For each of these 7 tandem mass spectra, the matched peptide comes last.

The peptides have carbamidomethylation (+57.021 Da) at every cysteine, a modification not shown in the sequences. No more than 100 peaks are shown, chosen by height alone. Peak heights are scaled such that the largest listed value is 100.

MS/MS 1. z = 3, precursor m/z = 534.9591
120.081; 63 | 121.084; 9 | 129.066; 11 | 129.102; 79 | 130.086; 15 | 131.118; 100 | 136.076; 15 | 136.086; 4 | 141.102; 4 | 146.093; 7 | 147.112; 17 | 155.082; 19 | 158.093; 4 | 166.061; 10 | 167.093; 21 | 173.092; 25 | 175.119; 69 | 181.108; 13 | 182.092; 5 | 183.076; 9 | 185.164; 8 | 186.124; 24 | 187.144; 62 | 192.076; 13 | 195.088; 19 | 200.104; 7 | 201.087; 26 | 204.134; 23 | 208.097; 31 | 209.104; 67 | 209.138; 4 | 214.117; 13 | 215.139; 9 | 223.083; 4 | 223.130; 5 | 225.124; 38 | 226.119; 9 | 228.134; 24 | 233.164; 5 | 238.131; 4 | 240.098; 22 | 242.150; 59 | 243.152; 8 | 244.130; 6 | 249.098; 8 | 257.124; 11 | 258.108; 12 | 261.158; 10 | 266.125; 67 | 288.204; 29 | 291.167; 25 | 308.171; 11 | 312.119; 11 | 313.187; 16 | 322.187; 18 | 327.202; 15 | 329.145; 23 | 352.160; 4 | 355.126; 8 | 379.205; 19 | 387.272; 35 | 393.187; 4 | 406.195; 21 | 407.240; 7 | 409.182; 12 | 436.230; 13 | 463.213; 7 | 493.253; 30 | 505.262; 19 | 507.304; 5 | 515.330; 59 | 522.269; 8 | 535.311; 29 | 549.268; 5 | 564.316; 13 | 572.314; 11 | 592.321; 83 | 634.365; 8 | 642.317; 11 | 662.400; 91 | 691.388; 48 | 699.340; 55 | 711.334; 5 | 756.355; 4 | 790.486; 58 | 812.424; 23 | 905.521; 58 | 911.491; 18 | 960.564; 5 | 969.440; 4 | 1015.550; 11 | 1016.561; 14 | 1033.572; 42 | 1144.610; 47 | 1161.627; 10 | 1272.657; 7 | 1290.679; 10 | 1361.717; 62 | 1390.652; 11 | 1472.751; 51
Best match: LQAEQQDKFQVIR (confident)
Molecular formula: C70H115N21O22; Matched intensity: 38%
Fragment matches: [(662.400, "y5"), (175.119, "y1"), (120.081, "imm F"), (1361.717, "y11"), (515.330, "y4"), (242.150, "b2"), (905.521, "y7"), (790.486, "y6"), (1472.751, "y12-NH3"), (1144.610, "y9-NH3"), (1033.572, "y8"), (225.124, "b2-NH3"), (387.272, "y3"), (288.204, "y2"), (329.145, "internal QAE"), (313.187, "b3"), (1016.561, "y8-NH3"), (572.314, "y9-H2O^2"), (1161.627, "y9"), (1290.679, "y10"), (121.084, "imm F M+1"), (243.152, "b2 M+1"), (158.093, "y1-NH3")]

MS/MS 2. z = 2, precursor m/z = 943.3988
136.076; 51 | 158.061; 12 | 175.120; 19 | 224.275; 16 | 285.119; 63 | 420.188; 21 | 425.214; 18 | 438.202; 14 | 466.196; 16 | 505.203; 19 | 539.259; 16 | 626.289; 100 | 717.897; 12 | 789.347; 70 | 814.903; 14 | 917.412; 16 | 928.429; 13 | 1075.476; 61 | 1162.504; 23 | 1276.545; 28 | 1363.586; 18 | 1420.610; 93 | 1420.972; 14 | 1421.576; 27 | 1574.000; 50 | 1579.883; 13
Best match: SGTGYGSNSGTQYSNSYR (confident)
Molecular formula: C77H112N24O32; Matched intensity: 76%
Fragment matches: [(626.289, "y5"), (1420.610, "y13"), (789.347, "y6"), (285.119, "b4-H2O"), (1075.476, "y9"), (136.076, "imm Y"), (1276.545, "y11"), (1162.504, "y10"), (505.203, "b6-H2O"), (175.120, "y1"), (1363.586, "y12"), (425.214, "y3"), (917.412, "y7"), (539.259, "y4"), (466.196, "b5"), (438.202, "a5")]

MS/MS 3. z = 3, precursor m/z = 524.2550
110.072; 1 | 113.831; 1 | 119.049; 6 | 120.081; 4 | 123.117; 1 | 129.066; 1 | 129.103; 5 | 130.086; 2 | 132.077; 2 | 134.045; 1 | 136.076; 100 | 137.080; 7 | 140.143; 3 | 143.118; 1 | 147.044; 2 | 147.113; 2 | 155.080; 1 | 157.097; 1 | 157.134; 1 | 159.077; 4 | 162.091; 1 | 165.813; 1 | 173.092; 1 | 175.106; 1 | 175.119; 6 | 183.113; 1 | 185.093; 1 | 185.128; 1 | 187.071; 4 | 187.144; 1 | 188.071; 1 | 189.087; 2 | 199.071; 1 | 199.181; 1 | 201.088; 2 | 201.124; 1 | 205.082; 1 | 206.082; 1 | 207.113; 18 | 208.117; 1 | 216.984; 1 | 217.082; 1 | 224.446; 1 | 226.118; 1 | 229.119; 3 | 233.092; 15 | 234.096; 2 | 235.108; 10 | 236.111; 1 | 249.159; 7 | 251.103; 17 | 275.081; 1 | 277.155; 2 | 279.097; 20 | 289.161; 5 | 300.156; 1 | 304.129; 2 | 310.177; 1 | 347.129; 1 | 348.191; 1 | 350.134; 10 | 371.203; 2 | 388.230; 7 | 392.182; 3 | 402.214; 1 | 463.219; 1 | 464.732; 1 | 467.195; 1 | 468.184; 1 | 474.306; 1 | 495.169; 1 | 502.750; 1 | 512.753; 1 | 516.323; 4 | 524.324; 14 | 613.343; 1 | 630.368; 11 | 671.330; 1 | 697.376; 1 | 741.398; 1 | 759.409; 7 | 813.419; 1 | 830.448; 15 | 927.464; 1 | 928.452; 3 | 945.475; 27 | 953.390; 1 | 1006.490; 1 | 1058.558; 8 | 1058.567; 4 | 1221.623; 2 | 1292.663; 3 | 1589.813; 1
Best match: YDAYLDAENKVNR (confident)
Molecular formula: C68H103N19O24; Matched intensity: 77%
Fragment matches: [(136.076, "imm Y"), (945.475, "y8"), (279.097, "b2"), (207.113, "internal AY-CO"), (251.103, "a2"), (830.448, "y7"), (630.368, "y5"), (350.134, "b3"), (235.108, "internal AY"), (1058.558, "y9"), (249.159, "internal YL-CO"), (388.230, "y3"), (137.080, "imm Y M+1"), (759.409, "y6"), (175.119, "y1"), (289.161, "y2"), (516.323, "y4"), (159.077, "internal DA-CO"), (187.071, "internal DA"), (928.452, "y8-NH3"), (392.182, "internal YLD"), (229.119, "internal LD"), (1292.663, "y11"), (277.155, "internal YL"), (201.088, "internal AE"), (371.203, "y3-NH3"), (1221.623, "y10"), (300.156, "internal LDA"), (208.117, "internal AY-CO M+1"), (613.343, "y5-NH3"), (463.219, "internal DAYL"), (173.092, "internal AE-CO"), (927.464, "y8-H2O"), (201.124, "internal LD-CO"), (236.111, "internal AY M+1"), (348.191, "internal AYL"), (741.398, "y6-H2O"), (813.419, "y7-NH3"), (464.732, "y8-NH3^2")]

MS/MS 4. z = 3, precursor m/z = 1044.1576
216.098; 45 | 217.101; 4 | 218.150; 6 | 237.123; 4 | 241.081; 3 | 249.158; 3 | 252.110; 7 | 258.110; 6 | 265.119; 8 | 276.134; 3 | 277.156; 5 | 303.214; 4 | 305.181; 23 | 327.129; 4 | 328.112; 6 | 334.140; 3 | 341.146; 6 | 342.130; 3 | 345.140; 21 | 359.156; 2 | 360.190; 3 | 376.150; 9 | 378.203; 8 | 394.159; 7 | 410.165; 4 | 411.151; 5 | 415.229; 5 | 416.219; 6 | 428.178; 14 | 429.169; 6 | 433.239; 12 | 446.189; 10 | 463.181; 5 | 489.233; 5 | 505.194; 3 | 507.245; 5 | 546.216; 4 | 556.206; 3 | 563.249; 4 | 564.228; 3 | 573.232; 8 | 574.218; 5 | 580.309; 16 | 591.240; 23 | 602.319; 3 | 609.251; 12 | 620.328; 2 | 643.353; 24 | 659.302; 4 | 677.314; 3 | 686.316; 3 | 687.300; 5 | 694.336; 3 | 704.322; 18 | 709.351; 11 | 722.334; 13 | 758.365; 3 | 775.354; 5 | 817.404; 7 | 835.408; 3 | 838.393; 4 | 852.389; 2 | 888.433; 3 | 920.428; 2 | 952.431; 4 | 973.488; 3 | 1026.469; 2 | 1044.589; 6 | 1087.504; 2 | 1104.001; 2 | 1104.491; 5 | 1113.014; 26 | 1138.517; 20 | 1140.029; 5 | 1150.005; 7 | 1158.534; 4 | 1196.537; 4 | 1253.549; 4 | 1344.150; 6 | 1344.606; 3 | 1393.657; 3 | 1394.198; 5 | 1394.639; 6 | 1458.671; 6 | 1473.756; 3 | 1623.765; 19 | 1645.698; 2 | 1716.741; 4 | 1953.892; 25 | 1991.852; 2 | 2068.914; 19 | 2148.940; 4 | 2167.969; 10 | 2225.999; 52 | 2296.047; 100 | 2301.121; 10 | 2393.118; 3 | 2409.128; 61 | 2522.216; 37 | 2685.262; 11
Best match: SQETYLIAGVDNTDTLRDWNEEFQSAK (confident)
Molecular formula: C135H204N36O50; Matched intensity: 71%; Protein: Clustered mitochondria protein homolog (CLU1, A0A444RVN0)
Fragment matches: [(2296.047, "y20"), (2409.128, "y21"), (216.098, "b2"), (2522.216, "y22"), (1113.014, "y19^2"), (1953.892, "y16"), (591.240, "b5-H2O"), (305.181, "y3"), (345.140, "b3"), (1138.517, "y9"), (2068.914, "y17"), (1623.765, "y13"), (704.322, "b6-H2O"), (580.309, "y5"), (428.178, "b4-H2O"), (722.334, "b6"), (433.239, "y4"), (609.251, "b5"), (709.351, "y6"), (2685.262, "y23"), (446.189, "b4"), (2167.969, "y18"), (376.150, "internal ETY-H2O"), (378.203, "internal TYL"), (265.119, "internal TY"), (817.404, "b7-H2O"), (394.159, "internal ETY"), (258.110, "internal QE"), (218.150, "y2"), (328.112, "b3-NH3"), (341.146, "internal QET-H2O"), (277.156, "internal YL"), (507.245, "internal ETYL"), (1104.491, "y19-NH3^2"), (415.229, "y4-H2O"), (327.129, "b3-H2O"), (952.431, "y8"), (237.123, "internal TY-CO"), (838.393, "y7"), (1253.549, "y10"), (217.101, "b2 M+1"), (276.134, "internal FQ"), (249.158, "internal YL-CO"), (1393.657, "y24^2"), (360.190, "internal TYL-H2O"), (694.336, "a6"), (359.156, "internal QET"), (1104.001, "y19-H2O^2"), (920.428, "y15^2")]

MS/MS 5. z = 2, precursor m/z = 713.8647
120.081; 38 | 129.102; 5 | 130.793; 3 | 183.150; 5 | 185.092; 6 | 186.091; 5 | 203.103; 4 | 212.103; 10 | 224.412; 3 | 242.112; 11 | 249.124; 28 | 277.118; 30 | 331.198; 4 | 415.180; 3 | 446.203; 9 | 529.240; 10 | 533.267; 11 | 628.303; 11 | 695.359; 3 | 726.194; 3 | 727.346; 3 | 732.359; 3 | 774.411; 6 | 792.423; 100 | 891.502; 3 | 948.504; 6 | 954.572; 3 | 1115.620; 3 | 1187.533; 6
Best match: FETTGVPGYQTVK (fairly confident)
Molecular formula: C65H99N15O21; Matched intensity: 72%; Protein: Amine oxidase domain-containing protein (BJF96_g8619, A0A2J8ECE4)
Fragment matches: [(792.423, "y7"), (120.081, "imm F"), (277.118, "b2"), (249.124, "a2"), (446.203, "internal PGYQ"), (185.092, "internal TT-H2O"), (774.411, "y7-H2O"), (948.504, "y9"), (129.102, "y1-H2O"), (203.103, "internal TT"), (891.502, "y8"), (732.359, "b7"), (695.359, "y6")]

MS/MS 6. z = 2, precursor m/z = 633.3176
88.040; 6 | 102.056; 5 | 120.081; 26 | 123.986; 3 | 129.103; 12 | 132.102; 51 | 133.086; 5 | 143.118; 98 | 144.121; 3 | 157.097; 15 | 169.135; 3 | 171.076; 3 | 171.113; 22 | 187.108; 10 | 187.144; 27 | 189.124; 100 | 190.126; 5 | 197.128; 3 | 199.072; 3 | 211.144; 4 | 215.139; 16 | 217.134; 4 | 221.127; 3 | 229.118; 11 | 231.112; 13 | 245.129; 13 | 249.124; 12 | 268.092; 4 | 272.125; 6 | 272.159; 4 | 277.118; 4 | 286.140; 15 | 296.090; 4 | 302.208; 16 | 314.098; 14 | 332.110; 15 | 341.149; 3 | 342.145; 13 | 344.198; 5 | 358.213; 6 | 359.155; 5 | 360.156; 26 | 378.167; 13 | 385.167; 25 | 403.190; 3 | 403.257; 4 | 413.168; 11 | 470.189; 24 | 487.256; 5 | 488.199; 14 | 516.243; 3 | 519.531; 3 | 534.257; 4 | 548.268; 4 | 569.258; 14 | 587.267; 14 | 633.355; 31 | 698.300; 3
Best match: ESDVGVEFTLGI (confident)
Molecular formula: C56H88N12O21; Matched intensity: 68%; Protein: Succinate--CoA ligase [ADP-forming] subunit beta, mitochondrial (BJF96_g4106, A0AA44WJR1)
Fragment matches: [(189.124, "y2"), (132.102, "y1"), (187.144, "internal TL-CO"), (120.081, "imm F"), (360.156, "internal EFT-H2O"), (470.189, "b5-H2O"), (171.113, "y2-H2O"), (215.139, "internal TL"), (302.208, "y3"), (157.097, "internal VG"), (286.140, "internal GVE"), (332.110, "b3"), (314.098, "b3-H2O"), (569.258, "b6-H2O"), (587.267, "b6"), (488.199, "b5"), (231.112, "internal FT-H2O"), (378.167, "internal EFT"), (249.124, "internal FT"), (129.103, "internal VG-CO"), (229.118, "internal VE"), (413.168, "b4-H2O"), (88.040, "imm D"), (272.125, "internal DVG"), (359.155, "internal SDVG"), (190.126, "y2 M+1"), (102.056, "a1"), (403.257, "y4"), (272.159, "internal TLG"), (277.118, "internal EF"), (698.300, "b7-H2O"), (199.072, "b2-H2O"), (197.128, "internal TL-H2O"), (221.127, "internal FT-CO")]

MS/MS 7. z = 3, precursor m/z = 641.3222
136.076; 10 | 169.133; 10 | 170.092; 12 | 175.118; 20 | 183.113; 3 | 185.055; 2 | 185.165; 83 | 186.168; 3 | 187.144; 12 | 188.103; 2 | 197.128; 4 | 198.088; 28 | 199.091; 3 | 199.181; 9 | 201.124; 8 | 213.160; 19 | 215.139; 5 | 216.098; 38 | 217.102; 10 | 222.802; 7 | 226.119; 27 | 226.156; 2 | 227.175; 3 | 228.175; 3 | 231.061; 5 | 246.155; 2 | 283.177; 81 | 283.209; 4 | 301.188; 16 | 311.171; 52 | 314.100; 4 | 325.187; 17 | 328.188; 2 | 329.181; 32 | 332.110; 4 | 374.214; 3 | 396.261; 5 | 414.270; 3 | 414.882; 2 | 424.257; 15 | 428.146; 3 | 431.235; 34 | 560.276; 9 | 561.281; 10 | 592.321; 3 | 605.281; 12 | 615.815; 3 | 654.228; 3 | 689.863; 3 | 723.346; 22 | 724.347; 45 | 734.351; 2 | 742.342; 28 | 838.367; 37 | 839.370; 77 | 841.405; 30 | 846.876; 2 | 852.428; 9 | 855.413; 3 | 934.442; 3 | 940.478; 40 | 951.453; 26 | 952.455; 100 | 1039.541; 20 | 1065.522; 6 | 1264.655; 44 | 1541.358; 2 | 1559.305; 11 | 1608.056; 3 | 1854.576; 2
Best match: VIDDTNPQVVVHCAAQR (confident)
Molecular formula: C80H132N26O27S; Matched intensity: 30%
Fragment matches: [(185.165, "a2"), (1264.655, "y11"), (940.478, "y8"), (841.405, "y7"), (742.342, "y6"), (1039.541, "y9"), (175.118, "y1"), (213.160, "b2"), (325.187, "internal PQV"), (424.257, "internal PQVV"), (605.281, "y5"), (314.100, "internal DDT-H2O"), (332.110, "internal DDT"), (855.413, "y15^2"), (374.214, "y3"), (186.168, "a2 M+1"), (689.863, "y12^2"), (328.188, "b3")]

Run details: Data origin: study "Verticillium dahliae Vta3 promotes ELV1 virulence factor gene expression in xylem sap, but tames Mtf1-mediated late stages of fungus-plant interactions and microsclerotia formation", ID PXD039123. In terms of species, the sample is from Verticillium dahliae JR2. Digested with trypsin. Acquired on Q Exactive HF. Fragment m/z values are singly charged equivalents where a charge could be assigned, and as recorded otherwise.